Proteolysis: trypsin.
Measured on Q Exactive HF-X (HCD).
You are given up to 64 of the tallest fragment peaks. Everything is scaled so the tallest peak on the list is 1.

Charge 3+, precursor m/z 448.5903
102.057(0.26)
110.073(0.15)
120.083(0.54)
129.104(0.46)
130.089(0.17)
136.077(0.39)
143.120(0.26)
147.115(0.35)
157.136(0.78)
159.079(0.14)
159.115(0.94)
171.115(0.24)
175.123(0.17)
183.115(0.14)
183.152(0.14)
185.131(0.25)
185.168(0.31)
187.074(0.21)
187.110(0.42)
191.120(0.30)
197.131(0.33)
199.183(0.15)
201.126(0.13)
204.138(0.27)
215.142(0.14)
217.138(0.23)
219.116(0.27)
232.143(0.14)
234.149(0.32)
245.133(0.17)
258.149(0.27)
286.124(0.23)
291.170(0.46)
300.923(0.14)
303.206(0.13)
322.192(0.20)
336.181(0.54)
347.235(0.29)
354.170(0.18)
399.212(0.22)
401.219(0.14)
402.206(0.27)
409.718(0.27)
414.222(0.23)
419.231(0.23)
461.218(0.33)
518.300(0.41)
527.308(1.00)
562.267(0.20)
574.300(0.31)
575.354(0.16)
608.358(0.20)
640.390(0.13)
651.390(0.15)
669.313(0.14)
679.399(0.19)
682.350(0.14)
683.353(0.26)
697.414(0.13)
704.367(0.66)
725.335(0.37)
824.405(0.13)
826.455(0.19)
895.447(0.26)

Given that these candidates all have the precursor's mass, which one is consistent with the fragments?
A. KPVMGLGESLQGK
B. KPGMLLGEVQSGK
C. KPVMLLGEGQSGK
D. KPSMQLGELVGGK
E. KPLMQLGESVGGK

B, sequence KPGMLLGEVQSGK.

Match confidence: 99%
Assignments: y1 at 147.115 | y2 at 204.138 | y3 at 291.170 | y4 at 419.231 | y5 at 518.300 | y7 at 704.367 | b4 at 414.222 | b5 at 527.308 | b6 at 640.390 | b7 at 697.414 | b8 at 826.455 | y1-H2O at 129.104 | y1-NH3 at 130.089 | y2-NH3 at 187.110 | y4-H2O at 401.219 | y4-NH3 at 402.206 | b7-H2O at 679.399 | internal PGM at 286.124 | internal PGML at 399.212 | E immonium at 102.057